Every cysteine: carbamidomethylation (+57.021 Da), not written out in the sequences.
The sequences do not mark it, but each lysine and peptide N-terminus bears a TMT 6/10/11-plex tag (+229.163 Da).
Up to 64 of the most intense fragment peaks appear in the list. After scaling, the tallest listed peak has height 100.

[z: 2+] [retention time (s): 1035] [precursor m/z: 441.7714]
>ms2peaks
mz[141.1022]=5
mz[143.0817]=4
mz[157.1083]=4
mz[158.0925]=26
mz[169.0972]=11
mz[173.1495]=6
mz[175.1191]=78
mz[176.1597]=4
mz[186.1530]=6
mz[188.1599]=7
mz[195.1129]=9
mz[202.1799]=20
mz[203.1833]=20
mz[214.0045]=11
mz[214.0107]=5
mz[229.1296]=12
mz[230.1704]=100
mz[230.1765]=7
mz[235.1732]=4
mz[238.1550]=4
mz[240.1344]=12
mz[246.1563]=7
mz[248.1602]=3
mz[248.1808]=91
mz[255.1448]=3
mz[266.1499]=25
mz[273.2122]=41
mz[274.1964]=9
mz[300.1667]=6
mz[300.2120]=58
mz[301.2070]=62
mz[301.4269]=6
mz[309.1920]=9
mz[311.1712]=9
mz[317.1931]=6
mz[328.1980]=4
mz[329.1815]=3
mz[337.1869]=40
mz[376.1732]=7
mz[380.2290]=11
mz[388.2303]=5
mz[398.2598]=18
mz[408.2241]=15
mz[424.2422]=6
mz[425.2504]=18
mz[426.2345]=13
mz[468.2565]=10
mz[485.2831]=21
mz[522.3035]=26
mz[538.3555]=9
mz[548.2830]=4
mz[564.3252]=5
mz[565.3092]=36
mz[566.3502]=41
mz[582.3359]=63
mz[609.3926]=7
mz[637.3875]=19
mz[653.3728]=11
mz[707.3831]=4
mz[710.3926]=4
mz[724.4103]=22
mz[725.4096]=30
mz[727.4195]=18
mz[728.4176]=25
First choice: APPAAAR (0.99)
Calculated mass: 881.5286 Da | Error: -0.4 ppm | Bond coverage: 6 of 6 | Observed mass: 881.528 Da | Order not shown by the fragments: none
Fragment matches: 157.1083 [y1-H2O]; 158.0925 [y1-NH3]; 175.1191 [y1]; 229.1296 [y2-NH3]; 230.1704 [intact tag]; 240.1344 [internal PAA]; 246.1563 [y2]; 266.1499 [internal PPA]; 273.2122 [a1]; 300.1667 [y3-NH3]; 301.2070 [b1]; 311.1712 [internal PAAA]; 317.1931 [y3]; 337.1869 [internal PPAA]; 388.2303 [y4]; 398.2598 [b2]; 408.2241 [internal PPAAA]; 468.2565 [y5-NH3]; 485.2831 [y5]; 538.3555 [a4]; 565.3092 [y6-NH3]; 566.3502 [b4]; 582.3359 [y6]; 609.3926 [a5]; 637.3875 [b5]

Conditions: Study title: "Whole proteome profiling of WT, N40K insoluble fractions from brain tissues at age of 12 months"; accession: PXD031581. Taxonomy: Mus musculus. Conditions of this sample: run type: fraction series; material: hippocampus; time: 12 months of age; extract: RIPA-insoluble fraction (8 M urea, 2% SDS); tmt mix: wild type and N40K transgenic; fraction: 32. Protease used: trypsin. Acquisition: HCD on Q Exactive HF.